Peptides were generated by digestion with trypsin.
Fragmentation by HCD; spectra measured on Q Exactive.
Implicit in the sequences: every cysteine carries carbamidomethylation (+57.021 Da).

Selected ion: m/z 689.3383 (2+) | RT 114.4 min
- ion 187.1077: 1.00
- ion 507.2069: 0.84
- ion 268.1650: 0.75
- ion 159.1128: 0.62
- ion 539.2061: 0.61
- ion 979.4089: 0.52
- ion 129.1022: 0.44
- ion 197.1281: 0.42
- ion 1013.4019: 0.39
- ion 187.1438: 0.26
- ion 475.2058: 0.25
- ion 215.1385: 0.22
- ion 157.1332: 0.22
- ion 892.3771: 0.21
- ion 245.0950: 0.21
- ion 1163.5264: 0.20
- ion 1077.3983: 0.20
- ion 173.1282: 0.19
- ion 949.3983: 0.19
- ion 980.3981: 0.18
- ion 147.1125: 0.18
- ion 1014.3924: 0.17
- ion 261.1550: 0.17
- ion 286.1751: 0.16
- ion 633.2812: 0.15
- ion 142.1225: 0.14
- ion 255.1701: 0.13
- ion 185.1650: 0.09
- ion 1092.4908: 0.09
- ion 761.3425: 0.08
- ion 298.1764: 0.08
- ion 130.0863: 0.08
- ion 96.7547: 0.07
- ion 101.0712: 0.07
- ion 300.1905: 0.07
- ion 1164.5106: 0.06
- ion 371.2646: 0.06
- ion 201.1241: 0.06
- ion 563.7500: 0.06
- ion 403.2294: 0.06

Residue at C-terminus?
K = lysine.

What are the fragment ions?
147.1125 y1 +K, 261.1550 y2 +N, 403.2294 y4 +AA, 633.2812 y6 +DD, 761.3425 y7 +Q, 892.3771 y8 +M, 979.4089 y9 +S, 1092.4908 y10 +L, 1163.5264 y11 +A, 215.1385 b2 +LT, 286.1751 b3 +A, 129.1022 y1-H2O, 130.0863 y1-NH3, 197.1281 b2-H2O, 268.1650 b3-H2O, 187.1438 a2, 101.0712 imm(Q)

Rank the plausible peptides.
LTALSMQDDAANK (very high, 99%)

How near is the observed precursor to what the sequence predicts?
The error is +1.1 ppm, given a calculated m/z of 689.3376.